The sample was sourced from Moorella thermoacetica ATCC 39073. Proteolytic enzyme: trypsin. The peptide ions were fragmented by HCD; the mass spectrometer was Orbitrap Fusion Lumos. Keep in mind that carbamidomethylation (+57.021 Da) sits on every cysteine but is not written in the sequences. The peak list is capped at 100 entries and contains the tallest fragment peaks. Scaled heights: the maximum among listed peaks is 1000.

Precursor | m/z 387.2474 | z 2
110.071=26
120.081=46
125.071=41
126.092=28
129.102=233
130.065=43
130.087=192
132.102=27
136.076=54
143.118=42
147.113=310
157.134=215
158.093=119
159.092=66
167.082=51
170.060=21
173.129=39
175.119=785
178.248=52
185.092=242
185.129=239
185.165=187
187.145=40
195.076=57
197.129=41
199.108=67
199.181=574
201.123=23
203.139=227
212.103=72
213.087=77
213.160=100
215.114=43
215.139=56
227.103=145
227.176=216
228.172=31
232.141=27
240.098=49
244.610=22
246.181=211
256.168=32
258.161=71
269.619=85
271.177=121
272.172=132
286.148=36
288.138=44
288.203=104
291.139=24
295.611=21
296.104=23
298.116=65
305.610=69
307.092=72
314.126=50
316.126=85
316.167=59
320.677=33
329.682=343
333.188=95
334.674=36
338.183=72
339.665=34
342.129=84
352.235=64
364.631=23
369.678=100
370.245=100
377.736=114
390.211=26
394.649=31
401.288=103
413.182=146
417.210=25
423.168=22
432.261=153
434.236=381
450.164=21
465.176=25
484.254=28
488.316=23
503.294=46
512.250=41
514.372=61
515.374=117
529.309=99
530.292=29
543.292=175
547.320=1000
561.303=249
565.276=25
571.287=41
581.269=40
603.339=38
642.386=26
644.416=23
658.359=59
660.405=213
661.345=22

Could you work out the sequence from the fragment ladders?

Precursor m/z 387.2474 at 2+ works out to 772.480 Da neutral mass.

y ladder as read from the C-terminus, with water plus a proton (19.018) as the base:
y1 175.119: +156.101 = R
y2 232.141: +57.022 = G
y3 333.188: +101.047 = T
y4 434.236: +101.048 = T
y5 547.320: +113.084 = L/I
y6 660.405: +113.085 = L/I
Remainder from the last y ion to MH+: 113.08 = L/I

So the match is LLLTTGR, and its mass works out to 772.481 Da. These steps cannot tell L from I.

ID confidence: 0.95
Assigned peaks: 158.093 is y1-NH3; 175.119 is y1; 199.181 is a2; 215.114 is y2-NH3; 227.176 is b2; 232.141 is y2; 333.188 is y3; 417.210 is y4-NH3; 434.236 is y4; 529.309 is y5-H2O; 530.292 is y5-NH3; 547.320 is y5; 660.405 is y6